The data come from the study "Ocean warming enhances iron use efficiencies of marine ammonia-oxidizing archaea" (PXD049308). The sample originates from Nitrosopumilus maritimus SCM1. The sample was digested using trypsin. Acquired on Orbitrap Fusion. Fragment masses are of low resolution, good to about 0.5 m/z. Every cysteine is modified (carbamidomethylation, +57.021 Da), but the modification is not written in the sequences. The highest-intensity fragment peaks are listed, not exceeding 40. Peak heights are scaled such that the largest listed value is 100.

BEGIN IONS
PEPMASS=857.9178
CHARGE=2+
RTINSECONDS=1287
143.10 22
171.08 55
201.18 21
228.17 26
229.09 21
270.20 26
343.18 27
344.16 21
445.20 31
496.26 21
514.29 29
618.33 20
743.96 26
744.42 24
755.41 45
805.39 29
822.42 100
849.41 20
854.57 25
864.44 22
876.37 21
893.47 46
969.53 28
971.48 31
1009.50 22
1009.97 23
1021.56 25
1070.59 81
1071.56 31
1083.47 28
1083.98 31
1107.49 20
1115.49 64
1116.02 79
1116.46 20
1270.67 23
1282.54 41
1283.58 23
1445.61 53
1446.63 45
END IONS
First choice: DLDTSITDVHENVTR (99%)
Modified residues: none; Calculated mass: 1713.8170 Da; Backbone bonds with an ion: 8 of 14; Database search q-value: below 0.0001; Protein: Uncharacterized protein (Nmar_1187, A9A5S8); Organism: Nitrosopumilus maritimus; Residues whose order the peaks leave open: D1-L2, S5-I6, E11-R15
Fragment annotation: 1070.59: y9; 755.41: y6; 1071.56: y9 M+1; 445.20: b4; 514.29: b5-H2O; 969.53: y8; 743.96: y13^2; 854.57: y7; 1270.67: y11; 201.18: a2; 344.16: b3; 618.33: y5